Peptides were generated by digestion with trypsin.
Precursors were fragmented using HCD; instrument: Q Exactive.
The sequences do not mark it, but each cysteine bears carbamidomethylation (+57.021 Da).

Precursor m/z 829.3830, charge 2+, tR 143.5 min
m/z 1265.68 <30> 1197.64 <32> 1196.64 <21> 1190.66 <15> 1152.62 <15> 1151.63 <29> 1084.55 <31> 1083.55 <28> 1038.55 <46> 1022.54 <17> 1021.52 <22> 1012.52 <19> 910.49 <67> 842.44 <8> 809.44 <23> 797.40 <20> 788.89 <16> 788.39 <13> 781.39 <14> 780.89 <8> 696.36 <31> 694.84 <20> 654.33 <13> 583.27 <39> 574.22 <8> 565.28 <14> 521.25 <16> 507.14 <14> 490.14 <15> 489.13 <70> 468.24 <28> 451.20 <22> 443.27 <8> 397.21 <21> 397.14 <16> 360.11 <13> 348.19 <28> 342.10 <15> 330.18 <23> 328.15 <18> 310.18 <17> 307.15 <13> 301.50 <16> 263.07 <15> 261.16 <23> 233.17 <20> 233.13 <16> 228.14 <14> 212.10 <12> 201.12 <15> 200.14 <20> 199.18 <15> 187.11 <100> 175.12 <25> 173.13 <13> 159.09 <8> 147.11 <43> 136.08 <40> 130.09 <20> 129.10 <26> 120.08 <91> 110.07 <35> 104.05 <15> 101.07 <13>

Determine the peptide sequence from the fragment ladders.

The precursor at m/z 829.3830, charge 2+, has a neutral mass of 1656.751 Da.

From the C-terminus, the y series, with water plus one proton (19.018) as its origin:
y1 147.11: +128.09 = K
y2 310.18: +163.07 = Y
y3 397.21: +87.03 = S
y4 468.24: +71.03 = A
y5 583.27: +115.03 = D
y6 696.36: +113.09 = L/I
y7 809.44: +113.08 = L/I
y8 910.49: +101.05 = T
y9 1038.55: +128.06 = Q
y10 1151.63: +113.08 = L/I
Last y ion to MH+: 506.13 = an unresolved gap

b series, read from the N-terminus, beginning at a proton (1.007):
b ion 360.11: +359.10 = an unresolved gap
b ion 507.14: +147.03 = M(+15.99)

Result: (359.10 Da)M(+15.99)LQTLLDASYK, incomplete where a mass is shown. Any L could be I.

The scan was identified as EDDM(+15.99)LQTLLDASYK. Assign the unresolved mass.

The gap of 359.10 is EDD, calculated 359.096.
Total: 1656.755 Da calculated, 1656.751 Da from the precursor.

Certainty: 0.99
Fragment matches:
m/z 147.11: y1
m/z 310.18: y2
m/z 397.21: y3
m/z 468.24: y4
m/z 583.27: y5
m/z 696.36: y6
m/z 809.44: y7
m/z 910.49: y8
m/z 1038.55: y9
m/z 1151.63: y10
m/z 360.11: b3
m/z 507.14: b4
m/z 129.10: y1-H2O
m/z 130.09: y1-NH3
m/z 1021.52: y9-NH3
m/z 342.10: b3-H2O
m/z 489.13: b4-H2O
m/z 101.07: Imm-Q
m/z 104.05: Imm-M
m/z 136.08: Imm-Y